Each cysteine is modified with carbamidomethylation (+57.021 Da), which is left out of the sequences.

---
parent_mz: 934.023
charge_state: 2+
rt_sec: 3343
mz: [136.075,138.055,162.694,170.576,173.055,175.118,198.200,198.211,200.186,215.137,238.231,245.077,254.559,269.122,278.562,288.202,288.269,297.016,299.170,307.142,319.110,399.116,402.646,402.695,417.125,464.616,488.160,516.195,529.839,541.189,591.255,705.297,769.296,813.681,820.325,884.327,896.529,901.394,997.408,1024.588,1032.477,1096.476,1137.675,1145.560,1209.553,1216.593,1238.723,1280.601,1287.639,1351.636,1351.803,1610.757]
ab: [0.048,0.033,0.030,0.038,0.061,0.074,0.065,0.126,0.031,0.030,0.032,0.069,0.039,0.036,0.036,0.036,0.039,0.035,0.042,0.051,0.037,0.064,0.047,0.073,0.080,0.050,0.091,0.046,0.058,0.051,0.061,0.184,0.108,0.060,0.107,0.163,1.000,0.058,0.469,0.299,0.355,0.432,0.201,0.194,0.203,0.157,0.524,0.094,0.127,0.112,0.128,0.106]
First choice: ATSAGQLTLQPGQVVQLR
Estimated confidence: 0.90
Close rivals: none
Share of listed intensity explained: 34% | Bond coverage: 7 of 17 | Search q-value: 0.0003 | Neutral mass: 1866.031 Da
Ion assignments: 175.118 y1, 288.202 y2, 299.170 GQL internal, 896.529 y8, 1024.588 y9, 1137.675 y10, 1238.723 y11, 1351.803 y12
Likely also present: GDEDVAALVIDNGSGM[+15.9949]CK [z=2] - 173.055 b2, 307.142 y2, 417.125 b4, 516.195 b5, 769.296 y7, 884.327 y8, 997.408 y9, 1096.476 y10, 1209.553 y11, 1280.601 y12, 1351.636 y13

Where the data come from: Biological source: Schistosoma mansoni. Protease used: trypsin. Spectra were acquired on Q Exactive HF.